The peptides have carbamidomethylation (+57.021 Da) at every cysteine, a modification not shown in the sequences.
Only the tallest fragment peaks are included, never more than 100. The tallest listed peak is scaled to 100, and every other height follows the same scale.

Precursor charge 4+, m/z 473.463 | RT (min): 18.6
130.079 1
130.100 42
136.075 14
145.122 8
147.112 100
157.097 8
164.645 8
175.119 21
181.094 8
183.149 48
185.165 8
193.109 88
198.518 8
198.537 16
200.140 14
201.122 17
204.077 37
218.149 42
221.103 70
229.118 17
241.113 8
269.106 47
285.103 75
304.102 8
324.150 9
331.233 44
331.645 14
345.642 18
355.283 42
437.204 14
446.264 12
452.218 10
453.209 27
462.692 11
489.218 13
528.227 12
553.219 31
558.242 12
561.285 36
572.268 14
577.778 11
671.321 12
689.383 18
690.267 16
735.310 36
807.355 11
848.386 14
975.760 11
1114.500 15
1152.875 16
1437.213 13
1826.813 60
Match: HM[Oxidation]PGNHFSM[Oxidation]MKDDLAK - 60%; else HM[Oxidation]PGNHFSMM[Oxidation]KDDLAK - 40%
The fragments leave the site open.
Observed mass: 1889.823 Da
Fragment matches (top candidate): 147.112 y1 | 200.140 y2-H2O | 201.122 y2-NH3 | 218.149 y2 | 221.103 b2-CH4SO | 285.103 b2 | 331.233 y3 | 345.642 b6²⁺ | 446.264 y4 | 462.692 b8²⁺ | 489.218 b5-CH4SO | 553.219 b5 | 561.285 y5 | 689.383 y6 | 690.267 b6

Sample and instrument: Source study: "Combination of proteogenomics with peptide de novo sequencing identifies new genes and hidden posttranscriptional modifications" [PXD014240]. The specimen is from Sordaria macrospora. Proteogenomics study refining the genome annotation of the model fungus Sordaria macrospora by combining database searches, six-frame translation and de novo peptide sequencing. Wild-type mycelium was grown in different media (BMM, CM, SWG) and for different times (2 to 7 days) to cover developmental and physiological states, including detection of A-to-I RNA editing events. Conditions of this sample: strain: R19027 (wild type); genotype: wild type; genome: PRJNA391581; material: mycelium; time: 7 days; medium: BMM liquid medium; method: trypsin digestion, pH 8. enzyme=trypsin.